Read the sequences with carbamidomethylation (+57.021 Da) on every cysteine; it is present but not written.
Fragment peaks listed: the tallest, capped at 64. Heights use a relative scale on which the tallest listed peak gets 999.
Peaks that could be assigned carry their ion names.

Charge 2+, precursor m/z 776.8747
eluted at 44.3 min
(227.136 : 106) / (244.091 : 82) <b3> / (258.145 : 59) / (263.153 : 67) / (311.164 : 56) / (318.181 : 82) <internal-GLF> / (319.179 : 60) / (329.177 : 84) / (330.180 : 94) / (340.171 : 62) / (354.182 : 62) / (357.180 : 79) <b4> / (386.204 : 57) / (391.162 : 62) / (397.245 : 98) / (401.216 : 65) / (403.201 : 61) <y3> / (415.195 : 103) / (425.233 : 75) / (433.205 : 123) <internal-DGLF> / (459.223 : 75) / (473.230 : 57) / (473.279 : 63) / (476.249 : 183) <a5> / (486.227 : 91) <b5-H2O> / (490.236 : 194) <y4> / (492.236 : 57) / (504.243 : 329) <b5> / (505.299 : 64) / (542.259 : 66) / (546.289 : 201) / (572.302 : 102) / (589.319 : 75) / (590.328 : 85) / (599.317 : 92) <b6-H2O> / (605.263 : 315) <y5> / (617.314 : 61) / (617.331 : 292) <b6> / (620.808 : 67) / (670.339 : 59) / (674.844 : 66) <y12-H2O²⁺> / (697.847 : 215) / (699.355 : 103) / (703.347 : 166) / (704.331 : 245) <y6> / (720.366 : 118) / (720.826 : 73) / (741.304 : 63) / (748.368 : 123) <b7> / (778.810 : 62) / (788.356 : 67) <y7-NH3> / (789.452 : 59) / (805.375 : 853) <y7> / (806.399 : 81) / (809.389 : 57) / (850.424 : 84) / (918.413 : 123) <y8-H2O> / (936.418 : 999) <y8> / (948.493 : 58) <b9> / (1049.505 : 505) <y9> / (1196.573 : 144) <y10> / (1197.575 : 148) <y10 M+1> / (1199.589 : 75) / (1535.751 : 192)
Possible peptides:
* ADGLFLMTVDSNNR (secure, 99%)
Modified residues: none
Elemental formula: C65H105N19O23S
Monoisotopic mass: 1551.7351 Da
Error: -0.2 ppm
Share of listed intensity explained: 60%
Cleavages seen: 9 of 13
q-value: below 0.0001
Protein match: RND family efflux transporter, MFP subunit (CCNA_03300, A0A0H3CC02)
Position in protein: 306-319
Peptide ends: one end was not made by the enzyme

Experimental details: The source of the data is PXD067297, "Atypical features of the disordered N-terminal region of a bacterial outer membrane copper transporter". organism=Caulobacter vibrioides NA1000. Experimental condition: strain: NA1000; medium: PYE. Cleaved with trypsin. Which instrument? timsTOF Pro.